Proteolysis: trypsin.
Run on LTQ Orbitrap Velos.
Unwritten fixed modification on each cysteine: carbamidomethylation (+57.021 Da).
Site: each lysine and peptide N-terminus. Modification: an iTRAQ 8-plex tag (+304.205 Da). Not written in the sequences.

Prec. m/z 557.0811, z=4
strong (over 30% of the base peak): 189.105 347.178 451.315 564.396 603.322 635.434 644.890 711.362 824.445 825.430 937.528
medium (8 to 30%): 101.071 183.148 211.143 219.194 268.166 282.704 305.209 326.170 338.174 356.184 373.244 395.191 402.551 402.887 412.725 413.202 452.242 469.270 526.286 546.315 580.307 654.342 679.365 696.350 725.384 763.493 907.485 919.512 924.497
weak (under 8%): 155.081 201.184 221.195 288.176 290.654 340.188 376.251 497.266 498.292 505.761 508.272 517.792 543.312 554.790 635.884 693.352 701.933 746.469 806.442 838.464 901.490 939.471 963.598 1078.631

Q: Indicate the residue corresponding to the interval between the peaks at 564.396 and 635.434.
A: With a residue mass of 71.037, alanine (A) matches the gap of 71.038.

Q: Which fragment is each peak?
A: y1 +K = 451.315 | y2 +L = 564.396 | y2++ = 282.704 | y3 +A = 635.434 | y4 +Q = 763.493 | y6 +SL = 963.598 | y7 +D = 1078.631 | y9++ +PL = 644.890 | b1 +A = 376.251 | b4 +STM[Oxidation] = 711.362 | b5 +L = 824.445 | b6 +L = 937.528 | y4-NH3 = 746.469 | y9-H2O++ = 635.884 | b3-H2O = 546.315 | b4-H2O = 693.352 | b5-H2O = 806.442 | b6-H2O = 919.512 | internal-LP-CO = 183.148 | internal-LP = 211.143 | internal-PLD = 326.170 | internal-PLDS = 413.202 | internal-PLDSL = 526.286 | internal-PLDSLQ = 654.342 | imm Q = 101.071 | tag ion = 305.209

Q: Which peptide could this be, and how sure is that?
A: ASTM[Oxidation]LLPLDSLQALK
ID confidence: high

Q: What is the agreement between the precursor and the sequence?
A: Theoretical m/z 557.0813; mass error -0.4 ppm.